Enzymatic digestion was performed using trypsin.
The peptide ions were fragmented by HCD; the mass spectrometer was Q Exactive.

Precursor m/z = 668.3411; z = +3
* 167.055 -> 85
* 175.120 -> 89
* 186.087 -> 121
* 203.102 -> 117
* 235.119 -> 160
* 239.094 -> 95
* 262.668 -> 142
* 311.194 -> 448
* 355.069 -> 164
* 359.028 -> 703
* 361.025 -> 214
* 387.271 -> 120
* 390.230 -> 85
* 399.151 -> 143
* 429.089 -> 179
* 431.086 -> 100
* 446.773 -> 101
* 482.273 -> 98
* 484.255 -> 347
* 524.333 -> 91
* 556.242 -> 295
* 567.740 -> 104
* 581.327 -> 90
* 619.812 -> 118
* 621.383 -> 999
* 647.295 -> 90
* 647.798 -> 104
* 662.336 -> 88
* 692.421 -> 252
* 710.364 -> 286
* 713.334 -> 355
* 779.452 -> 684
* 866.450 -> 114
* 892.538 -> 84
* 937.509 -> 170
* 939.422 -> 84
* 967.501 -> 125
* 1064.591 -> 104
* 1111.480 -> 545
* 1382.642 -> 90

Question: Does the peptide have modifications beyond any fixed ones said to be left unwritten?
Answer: Modifications to report: none.

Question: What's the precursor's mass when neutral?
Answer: 2002.001 Da, from (m/z − 1.00728) × 3.

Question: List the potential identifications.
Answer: SPWRDAPEGDLSAPHVIR
Confidence: very high, 99%

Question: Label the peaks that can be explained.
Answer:
y5: 621.38
y7: 779.45
b10: 1111.48
y5^2: 311.19
b6: 713.33
b10^2: 556.24
y6: 692.42
internal PH: 235.12
internal PEGD: 399.15
y4^2: 262.67
y3: 387.27
b12-17^2: 647.80
y10: 1064.59
y8^2: 446.77
y4: 524.33
b13: 1382.64
b12-18^2: 647.30
y1: 175.12
precursor-18^3: 662.34
y7^2: 390.23
b8: 939.42
y8: 892.54

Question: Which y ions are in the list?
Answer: y1, y3, y4, y5, y6, y7, y8 and y10.

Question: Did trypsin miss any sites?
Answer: 1 left uncut: after R4.

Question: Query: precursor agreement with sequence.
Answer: Theoretical m/z 668.3413; mass error -0.3 ppm.

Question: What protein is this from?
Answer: Glutamate--tRNA ligase (gltX, Q9A721), residues 127 to 144.